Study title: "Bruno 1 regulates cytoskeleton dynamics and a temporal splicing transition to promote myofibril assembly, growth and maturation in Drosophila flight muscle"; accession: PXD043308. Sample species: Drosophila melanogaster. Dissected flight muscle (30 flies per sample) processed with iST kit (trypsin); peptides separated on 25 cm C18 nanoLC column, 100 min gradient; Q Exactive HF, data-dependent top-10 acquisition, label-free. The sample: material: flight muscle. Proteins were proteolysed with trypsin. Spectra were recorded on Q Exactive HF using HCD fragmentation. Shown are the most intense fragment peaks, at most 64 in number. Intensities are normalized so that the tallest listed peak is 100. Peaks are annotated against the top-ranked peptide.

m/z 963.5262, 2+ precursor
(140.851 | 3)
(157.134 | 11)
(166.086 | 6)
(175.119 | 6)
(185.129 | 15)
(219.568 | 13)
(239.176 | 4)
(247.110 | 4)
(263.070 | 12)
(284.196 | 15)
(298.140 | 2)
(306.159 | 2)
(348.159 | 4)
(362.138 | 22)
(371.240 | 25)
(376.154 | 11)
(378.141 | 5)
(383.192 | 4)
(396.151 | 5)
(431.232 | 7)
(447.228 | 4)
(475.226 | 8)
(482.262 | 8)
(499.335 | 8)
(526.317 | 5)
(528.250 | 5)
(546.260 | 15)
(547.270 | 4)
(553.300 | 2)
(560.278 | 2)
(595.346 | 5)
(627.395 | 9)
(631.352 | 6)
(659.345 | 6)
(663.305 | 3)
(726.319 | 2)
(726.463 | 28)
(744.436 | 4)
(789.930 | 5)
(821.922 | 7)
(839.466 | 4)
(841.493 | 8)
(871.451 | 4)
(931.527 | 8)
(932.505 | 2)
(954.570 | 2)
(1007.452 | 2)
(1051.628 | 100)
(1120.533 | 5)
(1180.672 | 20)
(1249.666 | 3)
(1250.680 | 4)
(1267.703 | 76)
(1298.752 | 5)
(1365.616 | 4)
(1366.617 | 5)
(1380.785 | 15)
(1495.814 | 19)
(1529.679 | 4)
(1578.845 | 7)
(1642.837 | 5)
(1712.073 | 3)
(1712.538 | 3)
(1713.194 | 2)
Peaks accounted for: a2 at 157.13 | y1 at 175.12 | b2 at 185.13 | internal VM[Oxidation] at 247.11 | internal M[Oxidation]D at 263.07 | b3 at 284.20 | internal VM[Oxidation]D at 362.14 | y3 at 371.24 | internal M[Oxidation]DI at 376.15 | b4 at 431.23 | internal LVM[Oxidation]D at 475.23 | b5-CH4SO at 482.26 | y4 at 499.34 | y9²⁺ at 526.32 | b5-H2O at 528.25 | b5 at 546.26 | internal PLDVQ at 553.30 | b6-CH4SO at 595.35 | y5 at 627.40 | a6 at 631.35 | b6 at 659.35 | y6 at 726.46 | y14-CH4SO²⁺ at 789.93 | y14²⁺ at 821.92 | y7 at 841.49 | p-CH4SO²⁺ at 931.53 | y8 at 954.57 | y9 at 1051.63 | y10 at 1180.67 | y11-NH3 at 1250.68 | y11 at 1267.70 | y12 at 1380.79 | y13 at 1495.81 | y14-CH4SO at 1578.85 | y14 at 1642.84
Call: ALVM[Oxidation]DISEPLDVQKPVR (confidence 99%)
PTMs: oxidation on M4; Chemical formula: C84H144N22O27S; Mass error: +4.5 ppm; Explained intensity: 82%; Cleavages seen: 14 of 16; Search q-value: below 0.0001; Protein: Stretchin-Mlck, isoform R (Strn-Mlck, A1ZA73); Organism: Drosophila melanogaster; Neutral mass: 1925.038 Da